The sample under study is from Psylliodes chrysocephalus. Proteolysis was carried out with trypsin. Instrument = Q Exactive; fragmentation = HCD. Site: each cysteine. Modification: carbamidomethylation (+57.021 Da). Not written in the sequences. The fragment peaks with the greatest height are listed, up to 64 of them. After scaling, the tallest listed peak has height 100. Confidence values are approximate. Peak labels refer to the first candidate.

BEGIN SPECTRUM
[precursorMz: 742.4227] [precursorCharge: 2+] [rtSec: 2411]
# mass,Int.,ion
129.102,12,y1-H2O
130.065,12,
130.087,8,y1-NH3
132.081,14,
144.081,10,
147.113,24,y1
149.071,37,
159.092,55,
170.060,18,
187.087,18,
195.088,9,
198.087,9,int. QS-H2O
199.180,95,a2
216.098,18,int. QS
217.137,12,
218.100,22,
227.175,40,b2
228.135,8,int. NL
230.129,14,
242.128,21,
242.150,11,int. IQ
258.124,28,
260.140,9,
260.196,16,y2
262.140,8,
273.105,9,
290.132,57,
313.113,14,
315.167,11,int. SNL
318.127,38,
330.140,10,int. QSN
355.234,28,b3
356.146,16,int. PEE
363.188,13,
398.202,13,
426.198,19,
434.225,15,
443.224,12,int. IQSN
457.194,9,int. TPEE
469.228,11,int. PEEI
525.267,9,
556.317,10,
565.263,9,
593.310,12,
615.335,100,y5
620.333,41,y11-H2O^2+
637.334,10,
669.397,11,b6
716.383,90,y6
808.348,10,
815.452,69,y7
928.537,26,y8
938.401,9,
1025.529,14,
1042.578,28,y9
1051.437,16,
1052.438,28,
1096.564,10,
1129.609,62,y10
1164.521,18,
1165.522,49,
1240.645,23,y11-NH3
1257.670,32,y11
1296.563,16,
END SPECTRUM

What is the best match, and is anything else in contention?
IIQSNLVTPEEIK, confident, 99%
Probable second peptide in the scan: WMLNEDQMATDK, 2+, precursor 741.32. Ions: y2 262.140, b2 318.127, y3 363.188, y4 434.225, y5 565.263, y7 808.348, y9 1051.437, y10 1164.521